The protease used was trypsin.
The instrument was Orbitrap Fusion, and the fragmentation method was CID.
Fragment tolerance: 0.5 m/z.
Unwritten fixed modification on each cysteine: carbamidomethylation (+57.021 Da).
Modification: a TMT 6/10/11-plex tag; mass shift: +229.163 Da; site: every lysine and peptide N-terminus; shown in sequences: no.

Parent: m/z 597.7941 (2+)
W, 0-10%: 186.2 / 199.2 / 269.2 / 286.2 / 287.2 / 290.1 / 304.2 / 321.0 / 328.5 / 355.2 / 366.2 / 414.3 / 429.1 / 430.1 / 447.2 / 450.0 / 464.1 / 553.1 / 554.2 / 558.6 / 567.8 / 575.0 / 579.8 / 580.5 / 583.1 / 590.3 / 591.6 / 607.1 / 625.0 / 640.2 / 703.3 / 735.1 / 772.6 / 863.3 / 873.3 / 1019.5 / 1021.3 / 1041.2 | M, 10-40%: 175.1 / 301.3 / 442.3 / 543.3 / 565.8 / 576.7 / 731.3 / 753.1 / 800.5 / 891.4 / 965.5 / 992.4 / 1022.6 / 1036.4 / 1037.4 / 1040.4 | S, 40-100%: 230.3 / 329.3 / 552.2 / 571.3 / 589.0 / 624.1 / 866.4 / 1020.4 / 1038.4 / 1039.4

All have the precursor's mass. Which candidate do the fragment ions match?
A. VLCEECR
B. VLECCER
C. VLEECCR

Selected: B, VLECCER.

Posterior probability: 99%
Fragment annotation: 175.1 is y1 | 286.2 is y2-H2O | 287.2 is y2-NH3 | 301.3 is a1 | 304.2 is y2 | 329.3 is b1 | 414.3 is a2 | 442.3 is b2 | 447.2 is y3-NH3 | 464.1 is y3 | 543.3 is a3 | 571.3 is b3 | 589.0 is prec-H2O++ | 607.1 is y4-NH3 | 624.1 is y4 | 625.0 is y4 iso1 | 731.3 is b4 | 735.1 is y5-H2O | 753.1 is y5 | 866.4 is y6 | 873.3 is b5-H2O | 891.4 is b5 | 992.4 is a6 | 1020.4 is b6 | 1021.3 is b6 iso1